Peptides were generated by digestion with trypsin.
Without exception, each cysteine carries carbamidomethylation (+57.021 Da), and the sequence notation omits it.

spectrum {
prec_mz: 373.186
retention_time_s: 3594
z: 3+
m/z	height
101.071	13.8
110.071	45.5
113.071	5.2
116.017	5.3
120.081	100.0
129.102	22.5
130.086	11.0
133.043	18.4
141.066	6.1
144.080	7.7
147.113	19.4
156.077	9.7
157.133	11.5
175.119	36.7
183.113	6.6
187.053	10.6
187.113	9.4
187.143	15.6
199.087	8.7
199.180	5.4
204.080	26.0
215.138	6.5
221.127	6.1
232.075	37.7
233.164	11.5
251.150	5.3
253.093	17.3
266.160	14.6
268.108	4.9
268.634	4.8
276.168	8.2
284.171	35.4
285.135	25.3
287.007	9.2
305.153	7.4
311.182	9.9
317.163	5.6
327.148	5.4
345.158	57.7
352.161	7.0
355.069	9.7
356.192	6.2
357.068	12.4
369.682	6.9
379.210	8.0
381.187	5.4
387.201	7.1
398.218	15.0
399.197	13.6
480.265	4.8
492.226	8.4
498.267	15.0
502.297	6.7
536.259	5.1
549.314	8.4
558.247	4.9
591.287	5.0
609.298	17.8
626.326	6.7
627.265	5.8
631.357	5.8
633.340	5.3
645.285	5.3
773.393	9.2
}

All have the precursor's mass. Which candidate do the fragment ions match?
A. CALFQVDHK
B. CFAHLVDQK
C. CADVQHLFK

A = CALFQVDHK. The matched b and y ions number 10 for A, 1 for B and 2 for C.

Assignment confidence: very strong, 99%
Explained peaks: 101.071 imm(Q); 110.071 imm(H); 120.081 imm(F); 129.102 y1-H2O; 130.086 y1-NH3; 133.043 a1; 147.113 y1; 204.080 a2; 232.075 b2; 253.093 int DH; 266.160 y2-H2O; 284.171 y2; 305.153 y5-NH3^2+; 317.163 a3; 327.148 b3-H2O; 345.158 b3; 352.161 int VDH; 381.187 y3-H2O; 387.201 y6^2+; 399.197 y3; 492.226 b4; 498.267 y4; 609.298 y5-NH3; 626.326 y5; 773.393 y6